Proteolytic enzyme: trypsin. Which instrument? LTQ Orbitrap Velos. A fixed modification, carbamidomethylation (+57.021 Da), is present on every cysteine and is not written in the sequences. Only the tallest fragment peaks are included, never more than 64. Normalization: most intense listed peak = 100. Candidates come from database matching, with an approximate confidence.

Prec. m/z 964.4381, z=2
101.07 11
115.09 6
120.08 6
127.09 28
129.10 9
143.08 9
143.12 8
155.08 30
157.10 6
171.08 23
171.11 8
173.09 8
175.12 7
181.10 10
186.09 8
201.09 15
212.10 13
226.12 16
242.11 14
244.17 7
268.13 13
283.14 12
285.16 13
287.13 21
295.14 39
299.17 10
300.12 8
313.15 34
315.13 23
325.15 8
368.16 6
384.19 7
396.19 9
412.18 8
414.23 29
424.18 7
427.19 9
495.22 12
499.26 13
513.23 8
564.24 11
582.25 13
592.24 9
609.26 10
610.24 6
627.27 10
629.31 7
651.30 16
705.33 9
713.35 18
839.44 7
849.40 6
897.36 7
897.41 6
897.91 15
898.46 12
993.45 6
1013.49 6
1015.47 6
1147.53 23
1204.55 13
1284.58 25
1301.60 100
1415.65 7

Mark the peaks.
y3 287.13
y5 629.31
y7 849.40
y9 993.45
y11 1147.53
y12 1204.55
y13 1301.60
y13 2+ 651.30
y14 1415.65
b2 201.09
b3 315.13
b4 412.18
b5 513.23
b6 627.27
y13-NH3 1284.58
b5-H2O 495.22
b6-H2O 609.26
b6-NH3 610.24
a2 173.09
a4 384.19
internal-GPG 212.10
internal-NPT-H2O 295.14
internal-NPT 313.15
internal-NPTN 427.19

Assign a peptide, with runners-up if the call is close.
1) AENPTNPGPGGSGYWRPGN [99%]

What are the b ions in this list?
b2, b3, b4, b5 and b6.

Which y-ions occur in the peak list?
y3, y5, y7, y9, y11, y12, y13 and y14.

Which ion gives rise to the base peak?
What appears at m/z 1301.60 is y13, namely the last 13 residues (PGPGGSGYWRPGN), charge 1+.